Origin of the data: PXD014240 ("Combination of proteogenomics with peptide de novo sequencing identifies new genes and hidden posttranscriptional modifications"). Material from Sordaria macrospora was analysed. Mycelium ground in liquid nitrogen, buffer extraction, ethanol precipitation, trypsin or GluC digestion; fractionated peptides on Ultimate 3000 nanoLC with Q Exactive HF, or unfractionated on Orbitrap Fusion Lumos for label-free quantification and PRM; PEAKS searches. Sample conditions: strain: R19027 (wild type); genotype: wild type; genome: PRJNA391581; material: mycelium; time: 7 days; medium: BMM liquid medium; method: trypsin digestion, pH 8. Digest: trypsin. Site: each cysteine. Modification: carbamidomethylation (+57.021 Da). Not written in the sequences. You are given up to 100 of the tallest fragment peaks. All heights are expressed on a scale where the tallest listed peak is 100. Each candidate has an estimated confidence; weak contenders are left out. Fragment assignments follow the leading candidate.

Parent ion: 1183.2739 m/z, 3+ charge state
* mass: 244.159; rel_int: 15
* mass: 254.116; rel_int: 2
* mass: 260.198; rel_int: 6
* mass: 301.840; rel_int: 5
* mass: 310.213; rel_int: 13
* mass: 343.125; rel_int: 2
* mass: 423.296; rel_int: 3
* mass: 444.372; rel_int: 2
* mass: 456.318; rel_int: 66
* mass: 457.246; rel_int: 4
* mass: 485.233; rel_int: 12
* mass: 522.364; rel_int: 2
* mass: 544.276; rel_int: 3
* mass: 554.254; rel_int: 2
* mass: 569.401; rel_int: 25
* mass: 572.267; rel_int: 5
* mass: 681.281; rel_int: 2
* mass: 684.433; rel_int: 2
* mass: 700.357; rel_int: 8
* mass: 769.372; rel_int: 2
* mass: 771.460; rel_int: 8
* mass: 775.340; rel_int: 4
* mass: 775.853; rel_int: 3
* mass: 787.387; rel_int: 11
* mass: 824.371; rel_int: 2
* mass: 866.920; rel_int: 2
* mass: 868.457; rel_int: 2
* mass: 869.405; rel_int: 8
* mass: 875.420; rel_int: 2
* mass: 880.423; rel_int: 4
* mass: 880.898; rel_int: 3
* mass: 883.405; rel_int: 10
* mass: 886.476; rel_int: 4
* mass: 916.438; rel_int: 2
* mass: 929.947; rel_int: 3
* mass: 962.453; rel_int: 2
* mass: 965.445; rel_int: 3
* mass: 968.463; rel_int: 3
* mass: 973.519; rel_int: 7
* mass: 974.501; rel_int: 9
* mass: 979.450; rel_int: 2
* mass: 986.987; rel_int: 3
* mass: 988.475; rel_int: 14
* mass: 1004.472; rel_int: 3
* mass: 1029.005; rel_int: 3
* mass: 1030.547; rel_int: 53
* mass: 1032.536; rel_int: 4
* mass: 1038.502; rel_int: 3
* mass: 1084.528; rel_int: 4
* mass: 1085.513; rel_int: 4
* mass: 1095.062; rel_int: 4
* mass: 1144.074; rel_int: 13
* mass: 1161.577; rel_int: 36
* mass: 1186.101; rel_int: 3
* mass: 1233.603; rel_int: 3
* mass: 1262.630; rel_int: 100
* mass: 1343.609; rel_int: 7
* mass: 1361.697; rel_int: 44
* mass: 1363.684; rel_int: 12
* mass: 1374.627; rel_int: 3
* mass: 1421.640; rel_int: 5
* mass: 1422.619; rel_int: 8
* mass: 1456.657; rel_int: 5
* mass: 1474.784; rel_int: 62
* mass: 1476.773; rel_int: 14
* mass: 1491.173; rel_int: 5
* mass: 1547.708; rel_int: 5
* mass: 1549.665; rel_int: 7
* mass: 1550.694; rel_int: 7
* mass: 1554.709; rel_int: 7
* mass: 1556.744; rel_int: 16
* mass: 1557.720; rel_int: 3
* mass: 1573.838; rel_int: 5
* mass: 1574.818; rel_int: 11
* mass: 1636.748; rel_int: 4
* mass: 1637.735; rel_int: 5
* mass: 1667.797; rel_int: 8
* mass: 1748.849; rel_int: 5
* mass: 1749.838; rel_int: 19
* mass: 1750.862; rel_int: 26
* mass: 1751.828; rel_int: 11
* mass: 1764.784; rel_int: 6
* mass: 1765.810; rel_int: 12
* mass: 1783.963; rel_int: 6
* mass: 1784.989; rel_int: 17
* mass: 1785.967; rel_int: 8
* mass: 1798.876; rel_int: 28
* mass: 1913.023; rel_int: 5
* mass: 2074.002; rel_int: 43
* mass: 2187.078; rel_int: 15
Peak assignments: {"1262.630": "y(12)+", "456.318": "y(4)+", "1474.784": "y(14)+", "1030.547": "y(10)+", "1361.697": "y(13)+", "2074.002": "b(21)+", "1161.577": "y(11)+", "569.401": "y(5)+", "2187.078": "b(22)+", "310.213": "internal-PLV", "485.233": "internal-PSSGGV", "787.387": "b(9)+", "1574.818": "y(31)++", "771.460": "y(7)+", "700.357": "b(8)+", "973.519": "y(9)+", "260.198": "y(2)+", "1764.784": "b(18)+", "1783.963": "y(17)+", "1573.838": "y(15)+", "1636.748": "b(17)+", "1084.528": "b(12)+", "886.476": "y(8)+", "544.276": "b(6)+", "423.296": "internal-PLVL", "1029.005": "b(21)-NH3++", "979.450": "b(20)-NH3++", "684.433": "y(6)+", "769.372": "b(9)-H2O+", "522.364": "internal-PLVLV"}
Peptide: SKPSSGGVSPAEVHNSDQPLVLVTMGSDSDLPVLK [near certain]
Modified residues: none | Monoisotopic mass: 3546.7876 Da | Error: +3.5 ppm | Share of listed intensity explained: 58% | Bonds covered: 20 of 34 | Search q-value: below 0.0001 | Organism: Sordaria macrospora | Neutral mass: 3546.800 Da